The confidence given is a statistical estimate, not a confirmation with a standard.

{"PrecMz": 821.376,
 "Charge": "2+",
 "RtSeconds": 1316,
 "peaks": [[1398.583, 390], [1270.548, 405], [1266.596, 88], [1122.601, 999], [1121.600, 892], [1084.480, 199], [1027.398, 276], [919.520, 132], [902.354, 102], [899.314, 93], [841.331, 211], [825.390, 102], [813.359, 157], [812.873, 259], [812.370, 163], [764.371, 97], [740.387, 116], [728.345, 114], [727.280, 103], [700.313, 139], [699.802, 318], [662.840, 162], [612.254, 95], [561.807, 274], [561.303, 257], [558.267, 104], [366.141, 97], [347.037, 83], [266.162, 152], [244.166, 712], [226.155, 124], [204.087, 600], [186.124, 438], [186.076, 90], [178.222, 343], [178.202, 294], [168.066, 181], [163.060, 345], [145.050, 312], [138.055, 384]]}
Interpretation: DAGKWNDDAC[Carbamidomethyl]HKPK, 0.90
Calculated monoisotopic mass: 1640.7365 Da
Share of listed intensity explained: 25%
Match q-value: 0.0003
Observed mass: 1640.737 Da
Labelled peaks: y2-H2O 226.155, y2 244.166, b5 558.267, b12++ 699.802, y12++ 728.345, y6 740.387, prec-H2O++ 812.370, prec-H2O++ 13C 812.873, b8 902.354, y9 1084.480, b12 1398.583

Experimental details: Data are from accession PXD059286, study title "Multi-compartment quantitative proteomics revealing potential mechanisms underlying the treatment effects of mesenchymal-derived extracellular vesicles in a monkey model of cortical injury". The specimen is from Macaca mulatta. Sample conditions: material: depleted plasma; health: cortical injury of primary motor cortex; time: 14 days after injury (before second infusion). Proteins were cut into peptides with trypsin. Instrument used: Orbitrap Fusion Lumos. Fragmentation used: HCD.